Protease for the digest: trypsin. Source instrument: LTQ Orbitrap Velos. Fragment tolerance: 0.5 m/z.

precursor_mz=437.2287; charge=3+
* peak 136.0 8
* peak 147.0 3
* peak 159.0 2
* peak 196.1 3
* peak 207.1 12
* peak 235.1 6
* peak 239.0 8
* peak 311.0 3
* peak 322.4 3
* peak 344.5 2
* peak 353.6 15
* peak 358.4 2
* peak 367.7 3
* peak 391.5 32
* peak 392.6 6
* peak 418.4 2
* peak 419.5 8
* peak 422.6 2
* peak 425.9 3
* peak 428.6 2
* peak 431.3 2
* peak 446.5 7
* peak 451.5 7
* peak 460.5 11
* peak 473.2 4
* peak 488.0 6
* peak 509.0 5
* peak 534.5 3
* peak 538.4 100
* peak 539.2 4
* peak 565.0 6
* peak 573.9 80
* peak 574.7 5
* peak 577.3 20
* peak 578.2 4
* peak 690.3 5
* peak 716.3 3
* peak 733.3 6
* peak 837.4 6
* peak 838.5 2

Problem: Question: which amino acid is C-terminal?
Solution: The residue is lysine (K).

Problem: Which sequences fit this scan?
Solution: YATHFLWPFK [0.99]

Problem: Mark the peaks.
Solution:
  136.0 Y immonium
  147.0 y1
  159.0 W immonium
  196.1 y3^2
  207.1 a2
  235.1 b2
  353.6 y8-H2O^3 or y8-NH3^3
  391.5 y3
  392.6 y3 isotope
  460.5 b7^2
  473.2 b4
  509.0 b8^2
  538.4 y8^2
  573.9 y9^2
  577.3 y4
  578.2 y4 isotope
  690.3 y5
  733.3 b6
  837.4 y6
  838.5 y6 isotope

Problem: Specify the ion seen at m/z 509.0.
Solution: The annotation at m/z 509.0 is b8^2, which stands for the first 8 residues (YATHFLWP), charge 2+.